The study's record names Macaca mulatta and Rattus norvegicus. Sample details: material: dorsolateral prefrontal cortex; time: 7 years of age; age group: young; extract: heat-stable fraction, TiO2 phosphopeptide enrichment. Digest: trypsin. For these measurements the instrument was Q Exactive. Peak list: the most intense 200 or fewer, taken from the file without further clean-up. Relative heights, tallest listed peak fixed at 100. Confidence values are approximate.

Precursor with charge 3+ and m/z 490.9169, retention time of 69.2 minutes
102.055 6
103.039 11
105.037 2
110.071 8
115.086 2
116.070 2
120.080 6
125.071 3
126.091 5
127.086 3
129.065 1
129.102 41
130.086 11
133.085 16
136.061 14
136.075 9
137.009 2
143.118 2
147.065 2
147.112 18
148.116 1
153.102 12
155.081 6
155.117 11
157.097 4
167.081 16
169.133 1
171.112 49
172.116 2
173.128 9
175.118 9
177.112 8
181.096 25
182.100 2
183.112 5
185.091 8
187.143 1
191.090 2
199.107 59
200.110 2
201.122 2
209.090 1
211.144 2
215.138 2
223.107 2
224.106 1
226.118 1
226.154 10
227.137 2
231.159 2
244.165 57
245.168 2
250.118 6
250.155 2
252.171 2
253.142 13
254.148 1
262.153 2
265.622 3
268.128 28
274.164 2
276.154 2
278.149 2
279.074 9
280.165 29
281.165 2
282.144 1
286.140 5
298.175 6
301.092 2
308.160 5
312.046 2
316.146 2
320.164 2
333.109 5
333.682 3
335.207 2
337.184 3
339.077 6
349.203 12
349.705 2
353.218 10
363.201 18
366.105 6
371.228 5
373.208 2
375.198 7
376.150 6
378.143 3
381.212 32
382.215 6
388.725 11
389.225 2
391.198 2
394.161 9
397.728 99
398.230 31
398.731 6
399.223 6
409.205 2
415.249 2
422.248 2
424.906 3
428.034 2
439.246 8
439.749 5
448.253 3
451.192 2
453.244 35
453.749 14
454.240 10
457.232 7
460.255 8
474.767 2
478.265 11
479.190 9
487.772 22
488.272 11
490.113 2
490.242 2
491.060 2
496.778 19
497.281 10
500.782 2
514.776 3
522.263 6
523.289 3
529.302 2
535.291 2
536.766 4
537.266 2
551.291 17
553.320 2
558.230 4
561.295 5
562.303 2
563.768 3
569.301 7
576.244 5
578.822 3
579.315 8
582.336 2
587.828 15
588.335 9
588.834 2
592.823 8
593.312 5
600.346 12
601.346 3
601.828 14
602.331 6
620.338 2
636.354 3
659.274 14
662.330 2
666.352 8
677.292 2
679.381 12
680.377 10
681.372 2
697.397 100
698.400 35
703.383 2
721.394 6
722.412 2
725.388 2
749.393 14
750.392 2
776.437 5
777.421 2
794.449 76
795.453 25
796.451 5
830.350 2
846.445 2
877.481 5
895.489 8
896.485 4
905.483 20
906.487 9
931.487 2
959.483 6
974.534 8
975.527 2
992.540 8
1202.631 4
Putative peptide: TPS[Phospho]LPTPPAREPK (prob. 80%); else TPSLPT[Phospho]PPAREPK (prob. 10%); else T[Phospho]PSLPTPPAREPK (prob. 5%)
Positional isomers that this scan does not fully resolve.
Observed mass: 1469.729 Da
Peak labels (best match): 102.055 = immonium E, 129.102 = y1-H2O, 130.086 = y1-NH3, 147.112 = y1, 148.116 = y1 isotope, 171.112 = a2, 172.116 = a2 isotope, 181.096 = b2-H2O, 182.100 = b2-H2O isotope, 199.107 = b2, 200.110 = b2 isotope, 211.144 = int(LP), 226.154 = y2-H2O, 227.137 = y2-NH3, 244.165 = y2, 245.168 = y2 isotope, 268.128 = b3-H3PO4, 349.203 = y6^2+, 349.705 = y6^2+ isotope, 366.105 = b3, 373.208 = y3, 378.143 = int(PS[Phospho]L), 381.212 = b4-H3PO4, 382.215 = b4-H3PO4 isotope, 388.725 = y7-H2O^2+, 389.225 = y7-H2O^2+ isotope, 397.728 = y7^2+, 398.230 = y7^2+ isotope, 398.731 = y7^2+ 2nd isotope, 422.248 = int(PPAR), 439.246 = y8-H2O^2+, 439.749 = y8-H2O^2+ isotope, 448.253 = y8^2+, 451.192 = a4, 454.240 = int(PARE), 457.232 = y12^3+, 478.265 = b5-H3PO4, 479.190 = b4, 487.772 = y9-H2O^2+, 488.272 = y9-H2O^2+ isotope, 496.778 = y9^2+, 497.281 = y9^2+ isotope, 500.782 = b10-H3PO4^2+, 551.291 = int(PPARE), 553.320 = y10^2+, 558.230 = b5-H2O, 576.244 = b5, 579.315 = b6-H3PO4, 582.336 = y5-H2O, 587.828 = y11-H3PO4^2+, 588.335 = y11-H3PO4^2+ isotope, 588.834 = y11-H3PO4^2+ 2nd isotope, 600.346 = y5, 601.346 = y5 isotope, 636.354 = y12-H3PO4^2+, 659.274 = b6-H2O, 677.292 = b6, 679.381 = y6-H2O, 697.397 = y6, 698.400 = y6 isotope, 776.437 = y7-H2O, 777.421 = y7-NH3, 794.449 = y7, 795.453 = y7 isotope, 796.451 = y7 2nd isotope, 877.481 = y8-H2O, 895.489 = y8, 896.485 = y8 isotope, 974.534 = y9-H2O